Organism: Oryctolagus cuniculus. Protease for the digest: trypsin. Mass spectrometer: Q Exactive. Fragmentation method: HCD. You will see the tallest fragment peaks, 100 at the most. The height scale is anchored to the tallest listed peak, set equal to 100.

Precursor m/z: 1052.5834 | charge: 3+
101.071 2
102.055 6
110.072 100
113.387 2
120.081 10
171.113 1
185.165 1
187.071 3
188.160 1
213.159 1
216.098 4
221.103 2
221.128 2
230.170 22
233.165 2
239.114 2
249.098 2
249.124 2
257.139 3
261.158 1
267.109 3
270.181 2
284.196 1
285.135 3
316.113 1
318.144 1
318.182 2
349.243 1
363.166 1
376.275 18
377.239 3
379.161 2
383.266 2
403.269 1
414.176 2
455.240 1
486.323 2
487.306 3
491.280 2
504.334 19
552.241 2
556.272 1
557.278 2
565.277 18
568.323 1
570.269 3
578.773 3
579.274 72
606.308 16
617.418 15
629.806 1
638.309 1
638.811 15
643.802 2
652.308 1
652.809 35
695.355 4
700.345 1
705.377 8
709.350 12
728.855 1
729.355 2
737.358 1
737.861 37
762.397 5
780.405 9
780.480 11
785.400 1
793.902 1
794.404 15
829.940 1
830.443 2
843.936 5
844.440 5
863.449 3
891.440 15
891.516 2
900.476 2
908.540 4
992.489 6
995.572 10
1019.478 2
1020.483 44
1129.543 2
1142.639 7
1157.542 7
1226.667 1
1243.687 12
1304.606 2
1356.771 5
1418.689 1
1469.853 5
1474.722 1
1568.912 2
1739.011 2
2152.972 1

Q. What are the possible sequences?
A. [TMT6plex]-FNDVGEEHFIGLVLITFSQYLQK[TMT6plex], probability 99%

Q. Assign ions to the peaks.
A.
ion	m/z
immonium Q	101.071
immonium E	102.055
immonium H	110.072
immonium F	120.081
int(IG)	171.113
int(LV-CO)	185.165
int(GE)	187.071
int(LV)	213.159
int(SQ)	216.098
int(TF-CO)	221.128
cleaved tag	230.170
int(FI-CO)	233.165
int(EH-CO)	239.114
int(EH-H2O)	249.098
int(TF)	249.124
int(HF-CO)	257.139
int(FI)	261.158
int(EH)	267.109
int(GLV)	270.181
int(IGL)	284.196
int(HF)	285.135
int(GEE)	316.113
int(FIG)	318.182
a1	349.243
int(FSQ)	363.166
y1	376.275
b1	377.239
int(SQY)	379.161
int(IGLV)	383.266
int(EHF)	414.176
int(HFIG)	455.240
y2-H2O	486.323
y2-NH3	487.306
b2	491.280
y2	504.334
b8-H2O++	570.269
b8++	579.274
b3	606.308
y3	617.418
b9-H2O++	643.802
b9++	652.809
b10-H2O++	700.345
b4	705.377
b10++	709.350
b11-H2O++	728.855
b11-NH3++	729.355
b11++	737.861
b5	762.397
y4	780.480
b12-H2O++	785.400
b12++	794.404
b13++	843.936
b13++ 13C	844.440
a6	863.449
b6	891.440
y5-NH3	891.516
b14++	900.476
y5	908.540
a7	992.489
y6	995.572
b7	1020.483
a8	1129.543
y7	1142.639
b8	1157.542
y8-NH3	1226.667
y8	1243.687
b9	1304.606
y9	1356.771
y10	1469.853
b11	1474.722
y11	1568.912